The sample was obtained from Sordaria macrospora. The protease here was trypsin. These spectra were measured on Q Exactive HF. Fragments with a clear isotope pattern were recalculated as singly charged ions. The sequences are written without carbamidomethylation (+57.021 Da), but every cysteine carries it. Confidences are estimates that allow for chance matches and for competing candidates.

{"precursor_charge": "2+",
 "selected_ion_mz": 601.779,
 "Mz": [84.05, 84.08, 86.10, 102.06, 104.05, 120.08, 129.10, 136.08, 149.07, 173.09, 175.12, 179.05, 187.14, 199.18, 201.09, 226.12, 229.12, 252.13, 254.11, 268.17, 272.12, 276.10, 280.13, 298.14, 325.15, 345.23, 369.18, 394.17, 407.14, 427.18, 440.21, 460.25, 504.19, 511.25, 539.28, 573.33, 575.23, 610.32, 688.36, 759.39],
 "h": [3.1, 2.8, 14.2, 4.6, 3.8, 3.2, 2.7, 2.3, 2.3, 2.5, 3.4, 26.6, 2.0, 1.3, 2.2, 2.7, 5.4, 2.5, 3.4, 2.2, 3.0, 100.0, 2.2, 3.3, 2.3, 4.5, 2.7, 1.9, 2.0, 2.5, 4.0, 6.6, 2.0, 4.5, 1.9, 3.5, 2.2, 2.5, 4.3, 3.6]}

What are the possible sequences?
  EAAASVVAPMPC | high

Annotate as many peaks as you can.
84.05 [imm. E-H2O] | 102.06 [a1] | 104.05 [imm. M] | 173.09 [a2] | 179.05 [y1] | 201.09 [b2] | 254.11 [b3-H2O] | 268.17 [internal-VAP] | 272.12 [b3] | 276.10 [y2] | 325.15 [b4-H2O] | 407.14 [y3] | 504.19 [y4] | 511.25 [b6-H2O] | 575.23 [y5] | 610.32 [b7-H2O]

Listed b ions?
b2 and b3.

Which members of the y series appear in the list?
y1, y2, y3, y4 and y5.

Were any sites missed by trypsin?
No missed sites.